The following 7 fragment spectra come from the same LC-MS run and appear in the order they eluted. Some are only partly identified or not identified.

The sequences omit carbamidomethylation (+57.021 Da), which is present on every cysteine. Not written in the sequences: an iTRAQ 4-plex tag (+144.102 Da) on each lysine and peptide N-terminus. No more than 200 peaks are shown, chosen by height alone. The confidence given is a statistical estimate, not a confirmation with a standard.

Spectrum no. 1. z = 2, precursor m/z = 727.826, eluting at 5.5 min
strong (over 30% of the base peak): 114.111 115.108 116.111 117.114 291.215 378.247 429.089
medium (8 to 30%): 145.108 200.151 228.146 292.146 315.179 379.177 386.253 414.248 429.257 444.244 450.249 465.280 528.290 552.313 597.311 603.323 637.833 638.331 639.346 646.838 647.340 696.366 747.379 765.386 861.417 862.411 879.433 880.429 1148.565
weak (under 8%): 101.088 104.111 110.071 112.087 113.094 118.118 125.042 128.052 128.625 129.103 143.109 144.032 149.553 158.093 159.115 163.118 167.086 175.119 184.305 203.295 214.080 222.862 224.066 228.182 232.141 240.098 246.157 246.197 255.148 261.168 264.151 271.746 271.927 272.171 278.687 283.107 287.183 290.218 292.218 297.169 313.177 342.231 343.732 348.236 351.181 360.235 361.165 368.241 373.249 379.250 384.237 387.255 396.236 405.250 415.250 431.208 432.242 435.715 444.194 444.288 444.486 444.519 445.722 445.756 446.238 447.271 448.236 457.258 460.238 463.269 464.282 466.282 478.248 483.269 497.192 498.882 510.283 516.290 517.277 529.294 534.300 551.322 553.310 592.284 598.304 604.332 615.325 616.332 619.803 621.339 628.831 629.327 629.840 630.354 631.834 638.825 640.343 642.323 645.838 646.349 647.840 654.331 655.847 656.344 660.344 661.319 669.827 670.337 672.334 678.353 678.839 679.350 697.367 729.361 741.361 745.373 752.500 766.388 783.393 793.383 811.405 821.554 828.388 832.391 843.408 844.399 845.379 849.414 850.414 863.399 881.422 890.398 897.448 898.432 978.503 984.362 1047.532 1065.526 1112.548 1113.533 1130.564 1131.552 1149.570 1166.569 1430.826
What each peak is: 114.111 = reporter | 115.108 = reporter | 116.111 = reporter | 117.114 = reporter | 118.118 = reporter+i | 264.151 = a1 | 291.215 = y1 | 292.146 = b1 | 292.218 = y1+i | 315.179 = b2-CH4SO | 351.181 = a2 | 360.235 = y2-H2O | 361.165 = b2-H2O | 378.247 = y2 | 379.177 = b2 | 379.250 = y2+i | 414.248 = b3-CH4SO | 415.250 = b3-CH4SO+i | 447.271 = y3-H2O | 450.249 = a3 | 460.238 = b3-H2O | 465.280 = y3 | 466.282 = y3+i | 478.248 = b3 | 528.290 = b4-CH4SO | 529.294 = b4-CH4SO+i | 534.300 = y4-H2O | 552.313 = y4 | 592.284 = b4 | 621.339 = y5-H2O | 639.346 = y5 | 678.353 = y6-H2O | 678.839 = p-H3PO4²⁺ | 696.366 = y6 | 697.367 = y6+i | 765.386 = y7-H3PO4 | 766.388 = y7-H3PO4+i | 879.433 = y8-H3PO4 | 880.429 = y8-H3PO4+i | 978.503 = y9-H3PO4 | 1065.526 = y10-H3PO4
Best hit: M(+15.99)SVNS(+79.97)GSSSSK
Match confidence: good
Organism: Homo sapiens | Precursor neutral mass: 1453.637 Da

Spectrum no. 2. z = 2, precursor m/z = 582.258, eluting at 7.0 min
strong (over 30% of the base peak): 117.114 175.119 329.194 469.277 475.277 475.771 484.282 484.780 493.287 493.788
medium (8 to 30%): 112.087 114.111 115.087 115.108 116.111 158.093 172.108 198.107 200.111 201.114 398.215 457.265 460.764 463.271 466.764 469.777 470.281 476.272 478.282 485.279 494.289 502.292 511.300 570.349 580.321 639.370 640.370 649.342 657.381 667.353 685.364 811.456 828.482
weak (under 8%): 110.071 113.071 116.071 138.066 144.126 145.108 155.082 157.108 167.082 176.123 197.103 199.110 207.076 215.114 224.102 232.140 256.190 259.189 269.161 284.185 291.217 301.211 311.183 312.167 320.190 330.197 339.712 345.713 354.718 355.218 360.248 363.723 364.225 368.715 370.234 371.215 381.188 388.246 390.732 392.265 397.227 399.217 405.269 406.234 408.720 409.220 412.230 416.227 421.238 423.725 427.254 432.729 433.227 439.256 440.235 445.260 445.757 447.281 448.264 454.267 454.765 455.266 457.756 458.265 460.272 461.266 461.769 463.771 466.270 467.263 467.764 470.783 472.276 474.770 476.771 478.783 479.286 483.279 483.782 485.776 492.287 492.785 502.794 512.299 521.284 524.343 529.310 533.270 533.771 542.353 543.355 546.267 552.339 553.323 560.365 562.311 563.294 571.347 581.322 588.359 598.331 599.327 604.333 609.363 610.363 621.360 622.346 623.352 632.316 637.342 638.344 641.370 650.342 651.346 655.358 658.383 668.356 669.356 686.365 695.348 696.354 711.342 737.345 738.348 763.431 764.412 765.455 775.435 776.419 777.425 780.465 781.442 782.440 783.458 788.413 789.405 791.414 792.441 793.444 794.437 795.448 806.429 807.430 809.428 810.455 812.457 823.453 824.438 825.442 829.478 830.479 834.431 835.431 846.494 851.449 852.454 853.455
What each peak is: 112.087 = imm. R-NH3 | 114.111 = reporter | 115.108 = reporter | 116.111 = reporter | 117.114 = reporter | 145.108 = tag ion | 157.108 = y1-H2O | 158.093 = y1-NH3 | 175.119 = y1 | 176.123 = y1+i | 215.114 = y2-NH3 | 232.140 = y2 | 301.211 = b1 | 311.183 = y3-H2O | 312.167 = y3-NH3 | 329.194 = y3 | 330.197 = y3+i | 370.234 = b2-H3PO4 | 398.215 = y4-H3PO4 | 399.217 = y4-H3PO4+i | 457.265 = b3-H3PO4 | 458.265 = b3-H3PO4+i | 511.300 = y5-H3PO4 | 512.299 = y5-H3PO4+i | 533.270 = p-H3PO4²⁺ | 533.771 = p-H3PO4²⁺+i | 570.349 = b4-H3PO4 | 571.347 = b4-H3PO4+i | 598.331 = y6-H3PO4 | 737.345 = b5-H3PO4 | 738.348 = b5-H3PO4+i
Best hit: RS(+79.97)SLS(+79.97)PGR
Match confidence: tentative
Other contenders: RSS(+79.97)LS(+79.97)PGR (tentative)
Positional isomers that this scan does not fully resolve.
Organism: Homo sapiens | Precursor neutral mass: 1162.501 Da

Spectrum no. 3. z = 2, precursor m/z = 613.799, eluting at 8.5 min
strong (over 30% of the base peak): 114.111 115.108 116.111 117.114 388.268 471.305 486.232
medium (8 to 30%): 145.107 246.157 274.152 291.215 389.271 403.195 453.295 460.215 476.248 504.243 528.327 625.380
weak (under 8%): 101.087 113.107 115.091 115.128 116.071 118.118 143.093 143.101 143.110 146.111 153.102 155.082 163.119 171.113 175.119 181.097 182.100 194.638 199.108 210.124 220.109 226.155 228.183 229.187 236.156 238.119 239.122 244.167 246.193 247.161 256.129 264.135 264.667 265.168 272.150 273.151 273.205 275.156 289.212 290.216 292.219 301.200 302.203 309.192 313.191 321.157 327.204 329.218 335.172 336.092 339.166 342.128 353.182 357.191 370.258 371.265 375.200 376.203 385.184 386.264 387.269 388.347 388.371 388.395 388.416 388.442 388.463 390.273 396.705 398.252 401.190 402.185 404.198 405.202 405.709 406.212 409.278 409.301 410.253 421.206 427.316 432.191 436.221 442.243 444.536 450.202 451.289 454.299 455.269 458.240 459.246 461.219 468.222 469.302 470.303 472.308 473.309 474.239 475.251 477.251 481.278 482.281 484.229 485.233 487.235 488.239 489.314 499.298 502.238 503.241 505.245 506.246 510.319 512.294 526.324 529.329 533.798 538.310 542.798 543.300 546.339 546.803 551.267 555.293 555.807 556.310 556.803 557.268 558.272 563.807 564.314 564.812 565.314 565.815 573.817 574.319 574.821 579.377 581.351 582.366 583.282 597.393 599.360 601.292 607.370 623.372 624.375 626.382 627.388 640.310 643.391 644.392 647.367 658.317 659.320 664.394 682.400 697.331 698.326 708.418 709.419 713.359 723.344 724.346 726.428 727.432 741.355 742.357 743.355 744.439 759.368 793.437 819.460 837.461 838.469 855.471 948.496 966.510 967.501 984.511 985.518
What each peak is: 114.111 = reporter | 115.108 = reporter | 116.111 = reporter | 117.114 = reporter | 118.118 = reporter+i | 155.082 = int. PG | 171.113 = int. TP-CO | 181.097 = int. TP-H2O | 182.100 = int. TP-H2O+i | 199.108 = int. TP | 238.119 = int. TPG-H2O | 239.122 = int. TPG-H2O+i | 246.157 = a1 | 247.161 = a1+i | 256.129 = int. TPG | 264.667 = y4-H3PO4²⁺ | 265.168 = y4-H3PO4²⁺+i | 273.205 = y1-H2O | 274.152 = b1 | 275.156 = b1+i | 291.215 = y1 | 292.219 = y1+i | 313.191 = y5-H3PO4²⁺ | 370.258 = y2-H2O | 371.265 = y2-H2O+i | 375.200 = a2 | 376.203 = a2+i | 385.184 = b2-H2O | 388.268 = y2 | 403.195 = b2 | 404.198 = b2+i | 405.202 = b2+2i | 468.222 = y7-H2O²⁺ | 471.305 = y3-H3PO4 | 472.308 = y3-H3PO4+i | 473.309 = y3-H3PO4+2i | 476.248 = a3 | 477.251 = a3+i | 486.232 = b3-H2O | 487.235 = b3-H2O+i | 488.239 = b3-H2O+2i | 504.243 = b3 | 505.245 = b3+i | 506.246 = b3+2i | 528.327 = y4-H3PO4 | 529.329 = y4-H3PO4+i | 551.267 = y3-H2O | 564.812 = p-H3PO4²⁺ | 565.314 = p-H3PO4²⁺+i | 565.815 = p-H3PO4²⁺+2i | 583.282 = b4-H2O | 601.292 = b4 | 625.380 = y5-H3PO4 | 626.382 = y5-H3PO4+i | 627.388 = y5-H3PO4+2i | 640.310 = b5-H2O | 658.317 = b5 | 659.320 = b5+i | 726.428 = y6-H3PO4 | 727.432 = y6-H3PO4+i | 741.355 = b6-H3PO4 | 742.357 = b6-H3PO4+i | 743.355 = b6-H3PO4+2i | 855.471 = y7-H3PO4
Best hit: EETPGT(+79.97)PK
Match confidence: firm
Organism: Homo sapiens | Precursor neutral mass: 1225.583 Da

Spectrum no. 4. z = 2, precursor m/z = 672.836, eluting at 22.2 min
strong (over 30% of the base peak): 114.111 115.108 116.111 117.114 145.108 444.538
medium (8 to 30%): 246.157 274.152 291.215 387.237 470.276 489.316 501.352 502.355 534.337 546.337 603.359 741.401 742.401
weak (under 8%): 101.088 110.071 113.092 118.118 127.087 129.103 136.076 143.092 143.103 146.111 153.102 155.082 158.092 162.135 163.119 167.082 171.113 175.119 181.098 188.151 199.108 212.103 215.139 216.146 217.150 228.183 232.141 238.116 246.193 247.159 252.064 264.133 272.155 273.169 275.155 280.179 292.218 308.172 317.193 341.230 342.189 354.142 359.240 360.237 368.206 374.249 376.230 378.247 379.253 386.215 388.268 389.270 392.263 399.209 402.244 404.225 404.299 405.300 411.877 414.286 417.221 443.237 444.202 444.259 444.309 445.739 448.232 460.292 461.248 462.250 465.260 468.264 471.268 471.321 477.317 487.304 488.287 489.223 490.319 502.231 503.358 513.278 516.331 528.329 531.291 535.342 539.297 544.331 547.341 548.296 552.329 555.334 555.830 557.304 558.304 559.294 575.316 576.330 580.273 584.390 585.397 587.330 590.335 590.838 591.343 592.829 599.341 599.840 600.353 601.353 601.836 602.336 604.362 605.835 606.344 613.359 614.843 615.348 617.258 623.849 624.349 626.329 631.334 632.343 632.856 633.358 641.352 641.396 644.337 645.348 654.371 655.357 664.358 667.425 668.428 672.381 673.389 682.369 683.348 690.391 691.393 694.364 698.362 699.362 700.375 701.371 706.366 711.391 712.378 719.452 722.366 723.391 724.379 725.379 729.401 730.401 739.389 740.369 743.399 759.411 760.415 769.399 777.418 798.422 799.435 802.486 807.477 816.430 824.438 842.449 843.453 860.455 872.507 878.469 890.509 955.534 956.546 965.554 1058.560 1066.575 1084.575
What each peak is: 114.111 = reporter | 115.108 = reporter | 116.111 = reporter | 117.114 = reporter | 118.118 = reporter+i | 145.108 = tag ion | 146.111 = tag ion+i | 212.103 = int. GGP | 246.157 = a1 | 247.159 = a1+i | 274.152 = b1 | 275.155 = b1+i | 291.215 = y1 | 292.218 = y1+i | 359.240 = a2 | 374.249 = y2-H2O | 387.237 = b2 | 392.263 = y2 | 460.292 = a3 | 470.276 = b3-H2O | 488.287 = b3 | 489.316 = y3 | 490.319 = y3+i | 528.329 = y4-H2O | 546.337 = y4 | 547.341 = y4+i | 557.304 = b4-H3PO4 | 558.304 = b4-H3PO4+i | 603.359 = y5 | 604.362 = y5+i | 623.849 = p-H3PO4²⁺ | 624.349 = p-H3PO4²⁺+i | 644.337 = b5-H3PO4 | 690.391 = y6 | 691.393 = y6+i | 759.411 = y7-H3PO4 | 760.415 = y7-H3PO4+i | 860.455 = y8-H3PO4
Best hit: ELTS(+79.97)SGGPTK
Match confidence: fair
Other contenders: ELT(+79.97)SSGGPTK (speculative)
Positional isomers that this scan does not fully resolve.
Organism: Homo sapiens | Precursor neutral mass: 1343.657 Da

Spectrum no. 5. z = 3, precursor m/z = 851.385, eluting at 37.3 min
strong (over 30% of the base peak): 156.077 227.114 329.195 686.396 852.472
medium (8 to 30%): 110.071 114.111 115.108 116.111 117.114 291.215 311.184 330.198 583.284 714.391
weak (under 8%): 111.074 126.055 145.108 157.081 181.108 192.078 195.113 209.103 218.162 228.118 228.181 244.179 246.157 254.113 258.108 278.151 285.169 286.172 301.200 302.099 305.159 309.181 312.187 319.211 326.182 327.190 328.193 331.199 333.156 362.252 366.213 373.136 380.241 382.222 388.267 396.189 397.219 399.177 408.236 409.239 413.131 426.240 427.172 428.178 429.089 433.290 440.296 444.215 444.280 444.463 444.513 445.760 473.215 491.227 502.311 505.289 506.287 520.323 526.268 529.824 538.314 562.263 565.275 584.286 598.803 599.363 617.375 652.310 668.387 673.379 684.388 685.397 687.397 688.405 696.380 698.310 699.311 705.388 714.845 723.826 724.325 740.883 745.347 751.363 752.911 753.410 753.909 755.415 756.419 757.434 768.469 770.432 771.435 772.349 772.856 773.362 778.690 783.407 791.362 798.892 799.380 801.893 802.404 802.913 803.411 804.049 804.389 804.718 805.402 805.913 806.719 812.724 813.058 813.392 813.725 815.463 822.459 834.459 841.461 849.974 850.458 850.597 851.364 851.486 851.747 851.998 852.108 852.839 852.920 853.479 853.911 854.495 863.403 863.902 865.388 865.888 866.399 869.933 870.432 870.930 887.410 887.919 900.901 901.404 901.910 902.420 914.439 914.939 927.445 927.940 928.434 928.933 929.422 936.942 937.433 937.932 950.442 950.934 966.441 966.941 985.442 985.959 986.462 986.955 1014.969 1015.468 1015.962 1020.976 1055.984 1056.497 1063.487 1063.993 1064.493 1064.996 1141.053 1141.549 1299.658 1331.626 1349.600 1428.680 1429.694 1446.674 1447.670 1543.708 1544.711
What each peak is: 110.071 = imm. H | 111.074 = imm. H+i | 114.111 = reporter | 115.108 = reporter | 116.111 = reporter | 117.114 = reporter | 156.077 = y1 | 157.081 = y1+i | 195.113 = int. PP | 209.103 = y2-H2O | 218.162 = a1 | 227.114 = y2 | 228.118 = y2+i | 246.157 = b1 | 258.108 = int. GEA | 302.099 = int. EDG | 311.184 = int. PGR | 312.187 = int. PGR+i | 326.182 = y3 | 329.195 = b2-H3PO4 | 330.198 = b2-H3PO4+i | 331.199 = b2-H3PO4+2i | 373.136 = int. DGEA | 397.219 = y4 | 399.177 = a2 | 408.236 = int. PPGR | 409.239 = int. PPGR+i | 427.172 = b2 | 428.178 = b2+i | 505.289 = int. PPPGR | 506.287 = int. PPPGR+i | 526.268 = y5 | 565.275 = y6-H2O | 583.284 = y6 | 584.286 = y6+i | 598.803 = b10²⁺ | 698.310 = y7 | 699.311 = y7+i | 863.403 = b15²⁺ | 863.902 = b15²⁺+i | 966.441 = y19²⁺ | 966.941 = y19²⁺+i | 985.442 = b17²⁺ | 1014.969 = y20²⁺ | 1015.468 = y20²⁺+i | 1015.962 = y20²⁺+2i | 1063.487 = y21²⁺ | 1063.993 = y21²⁺+i | 1064.493 = y21²⁺+2i | 1064.996 = y21²⁺+3i
Best hit: TT(+79.97)PPPGRPPAPSSEEEDGEAVAH
Match confidence: firm
Organism: Homo sapiens | Precursor neutral mass: 2551.133 Da

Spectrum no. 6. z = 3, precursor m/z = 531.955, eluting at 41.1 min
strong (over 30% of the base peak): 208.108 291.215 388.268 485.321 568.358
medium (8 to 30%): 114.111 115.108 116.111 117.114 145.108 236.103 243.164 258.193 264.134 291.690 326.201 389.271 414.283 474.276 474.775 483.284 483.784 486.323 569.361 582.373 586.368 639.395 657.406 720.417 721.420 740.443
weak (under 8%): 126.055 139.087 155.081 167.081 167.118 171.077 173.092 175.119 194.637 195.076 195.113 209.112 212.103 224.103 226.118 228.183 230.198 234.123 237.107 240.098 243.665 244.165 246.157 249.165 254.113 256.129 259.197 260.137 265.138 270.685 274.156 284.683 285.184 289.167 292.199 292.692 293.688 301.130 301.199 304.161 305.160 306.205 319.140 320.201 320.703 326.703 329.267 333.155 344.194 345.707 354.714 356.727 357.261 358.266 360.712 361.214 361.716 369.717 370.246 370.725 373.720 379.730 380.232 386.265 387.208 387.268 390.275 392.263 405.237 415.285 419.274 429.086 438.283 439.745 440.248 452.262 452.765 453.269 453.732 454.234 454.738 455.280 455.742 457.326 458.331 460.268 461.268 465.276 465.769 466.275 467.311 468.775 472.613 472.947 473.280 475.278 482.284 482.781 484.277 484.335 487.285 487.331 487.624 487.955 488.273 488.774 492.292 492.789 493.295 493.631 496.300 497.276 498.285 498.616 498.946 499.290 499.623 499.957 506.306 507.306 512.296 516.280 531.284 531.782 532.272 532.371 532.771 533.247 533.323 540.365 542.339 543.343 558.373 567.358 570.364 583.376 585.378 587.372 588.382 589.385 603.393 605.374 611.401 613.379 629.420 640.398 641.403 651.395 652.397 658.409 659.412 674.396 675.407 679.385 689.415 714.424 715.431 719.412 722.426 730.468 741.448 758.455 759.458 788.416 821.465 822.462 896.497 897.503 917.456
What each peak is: 114.111 = reporter | 115.108 = reporter | 116.111 = reporter | 117.114 = reporter | 145.108 = tag ion | 155.081 = int. AT-H2O | 167.118 = int. PP-CO | 173.092 = int. AT | 194.637 = y2²⁺ | 195.113 = int. PP | 230.198 = a1 | 243.164 = y3²⁺ | 243.665 = y3²⁺+i | 244.165 = y3²⁺+2i | 258.193 = b1 | 259.197 = b1+i | 291.215 = y1 | 291.690 = y4²⁺ | 326.201 = y5-H3PO4²⁺ | 326.703 = y5-H3PO4²⁺+i | 329.267 = a2 | 357.261 = b2 | 358.266 = b2+i | 369.717 = y6-H3PO4²⁺ | 388.268 = y2 | 389.271 = y2+i | 390.275 = y2+2i | 414.283 = b3 | 415.285 = b3+i | 457.326 = a4 | 458.331 = a4+i | 467.311 = b4-H2O | 485.321 = b4 | 486.323 = b4+i | 487.331 = b4+2i | 558.373 = a5 | 568.358 = b5-H2O | 569.361 = b5-H2O+i | 570.364 = b5-H2O+2i | 582.373 = y4 | 583.376 = y4+i | 586.368 = b5 | 587.372 = b5+i | 639.395 = b6-H2O | 640.398 = b6-H2O+i | 641.403 = b6-H2O+2i | 651.395 = y5-H3PO4 | 652.397 = y5-H3PO4+i | 657.406 = b6 | 658.409 = b6+i | 659.412 = b6+2i | 740.443 = b7-H2O | 741.448 = b7-H2O+i | 758.455 = b7 | 759.458 = b7+i
Best hit: LVGATATSS(+79.97)PPPK
Match confidence: firm
Organism: Homo sapiens | Precursor neutral mass: 1592.843 Da

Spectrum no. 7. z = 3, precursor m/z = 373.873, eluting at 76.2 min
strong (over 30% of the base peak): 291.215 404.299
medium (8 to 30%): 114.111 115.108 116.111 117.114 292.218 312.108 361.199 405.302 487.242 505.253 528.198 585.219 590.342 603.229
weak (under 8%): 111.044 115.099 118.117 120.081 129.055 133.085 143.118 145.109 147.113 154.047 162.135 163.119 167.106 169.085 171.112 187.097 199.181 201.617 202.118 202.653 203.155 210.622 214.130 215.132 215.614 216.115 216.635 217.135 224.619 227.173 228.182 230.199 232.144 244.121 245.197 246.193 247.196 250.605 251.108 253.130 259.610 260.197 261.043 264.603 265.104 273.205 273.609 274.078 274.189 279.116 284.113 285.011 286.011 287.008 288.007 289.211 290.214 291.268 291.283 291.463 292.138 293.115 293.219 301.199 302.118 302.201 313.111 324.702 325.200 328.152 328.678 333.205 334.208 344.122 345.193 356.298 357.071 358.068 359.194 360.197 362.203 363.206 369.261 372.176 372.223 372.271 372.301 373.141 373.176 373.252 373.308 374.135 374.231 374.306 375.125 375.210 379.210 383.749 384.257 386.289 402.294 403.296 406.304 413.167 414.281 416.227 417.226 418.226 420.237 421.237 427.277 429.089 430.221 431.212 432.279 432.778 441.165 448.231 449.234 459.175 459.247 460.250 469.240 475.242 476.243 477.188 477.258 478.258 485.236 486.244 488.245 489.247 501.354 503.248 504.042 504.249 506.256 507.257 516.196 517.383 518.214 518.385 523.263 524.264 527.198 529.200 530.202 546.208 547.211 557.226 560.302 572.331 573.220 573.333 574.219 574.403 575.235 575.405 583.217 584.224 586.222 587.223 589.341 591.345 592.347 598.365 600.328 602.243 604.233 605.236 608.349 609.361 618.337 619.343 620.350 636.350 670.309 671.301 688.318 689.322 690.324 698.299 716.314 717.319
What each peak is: 114.111 = reporter | 115.108 = reporter | 116.111 = reporter | 117.114 = reporter | 118.117 = reporter+i | 120.081 = imm. F | 143.118 = int. GL-CO | 145.109 = tag ion | 171.112 = int. GL | 199.181 = int. LI-CO | 202.653 = y2²⁺ | 203.155 = y2²⁺+i | 227.173 = int. LI | 273.205 = y1-H2O | 274.189 = y1-NH3 | 284.113 = a1 | 291.215 = y1 | 312.108 = b1 | 313.111 = b1+i | 361.199 = b2-H3PO4 | 362.203 = b2-H3PO4+i | 363.206 = b2-H3PO4+2i | 386.289 = y2-H2O | 404.299 = y2 | 405.302 = y2+i | 406.304 = y2+2i | 441.165 = b2-H2O | 448.231 = b3-H3PO4 | 449.234 = b3-H3PO4+i | 459.175 = b2 | 505.253 = b4-H3PO4 | 506.256 = b4-H3PO4+i | 507.257 = b4-H3PO4+2i | 517.383 = y3 | 518.214 = a3 | 518.385 = y3+i | 528.198 = b3-H2O | 529.200 = b3-H2O+i | 530.202 = b3-H2O+2i | 546.208 = b3 | 547.211 = b3+i | 574.403 = y4 | 575.235 = a4 | 575.405 = y4+i | 585.219 = b4-H2O | 586.222 = b4-H2O+i | 587.223 = b4-H2O+2i | 603.229 = b4 | 604.233 = b4+i | 605.236 = b4+2i | 618.337 = b5-H3PO4 | 619.343 = b5-H3PO4+i | 620.350 = b5-H3PO4+2i | 688.318 = a5 | 689.322 = a5+i | 690.324 = a5+2i | 698.299 = b5-H2O | 716.314 = b5 | 717.319 = b5+i
Best hit: S(+79.97)FSGLIK
Match confidence: firm
Organism: Homo sapiens | Precursor neutral mass: 1118.597 Da

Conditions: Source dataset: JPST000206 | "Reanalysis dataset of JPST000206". Sample from Homo sapiens. Recorded for this sample: strain: HCT116; material: cells; extract: IMAC phosphopeptide enrichment; itraq mix: metastatic clone (116, 117) and non-metastatic parent clone (114, 115). The digestion used trypsin. Mass spectrometer: LTQ Orbitrap Velos.